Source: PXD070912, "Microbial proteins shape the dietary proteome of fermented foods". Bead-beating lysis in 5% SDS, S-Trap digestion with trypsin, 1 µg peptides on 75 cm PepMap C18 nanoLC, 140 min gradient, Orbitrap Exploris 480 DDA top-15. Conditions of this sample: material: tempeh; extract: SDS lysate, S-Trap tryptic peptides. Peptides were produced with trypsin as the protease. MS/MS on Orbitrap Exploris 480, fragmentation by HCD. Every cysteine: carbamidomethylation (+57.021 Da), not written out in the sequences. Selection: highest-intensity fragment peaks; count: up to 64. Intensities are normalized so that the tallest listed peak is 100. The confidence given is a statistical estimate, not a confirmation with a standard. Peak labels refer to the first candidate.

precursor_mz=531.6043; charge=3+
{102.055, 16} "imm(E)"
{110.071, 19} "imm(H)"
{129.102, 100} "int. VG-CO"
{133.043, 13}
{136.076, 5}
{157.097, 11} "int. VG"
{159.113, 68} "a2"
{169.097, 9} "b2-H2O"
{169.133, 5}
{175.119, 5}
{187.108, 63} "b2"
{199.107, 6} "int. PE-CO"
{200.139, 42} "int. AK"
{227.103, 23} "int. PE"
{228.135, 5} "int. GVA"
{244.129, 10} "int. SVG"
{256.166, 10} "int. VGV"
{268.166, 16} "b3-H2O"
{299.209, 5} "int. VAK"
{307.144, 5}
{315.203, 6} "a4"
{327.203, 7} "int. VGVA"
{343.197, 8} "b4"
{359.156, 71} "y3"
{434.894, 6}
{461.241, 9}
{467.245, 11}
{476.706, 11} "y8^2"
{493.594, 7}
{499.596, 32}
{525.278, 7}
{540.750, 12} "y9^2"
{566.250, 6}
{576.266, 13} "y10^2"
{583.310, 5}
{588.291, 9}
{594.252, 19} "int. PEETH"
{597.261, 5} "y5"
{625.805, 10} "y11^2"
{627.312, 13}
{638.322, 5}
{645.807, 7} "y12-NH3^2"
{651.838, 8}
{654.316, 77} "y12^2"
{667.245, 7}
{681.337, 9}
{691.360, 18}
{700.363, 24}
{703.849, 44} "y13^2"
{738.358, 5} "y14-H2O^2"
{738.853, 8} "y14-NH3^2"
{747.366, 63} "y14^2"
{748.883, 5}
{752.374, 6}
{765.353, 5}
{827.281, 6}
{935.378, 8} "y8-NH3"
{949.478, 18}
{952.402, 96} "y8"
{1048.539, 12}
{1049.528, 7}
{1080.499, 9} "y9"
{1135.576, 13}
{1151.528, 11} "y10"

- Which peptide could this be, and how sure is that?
  VSVGVAKPEETHPEN
Probability correct: 99%

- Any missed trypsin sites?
  None were missed.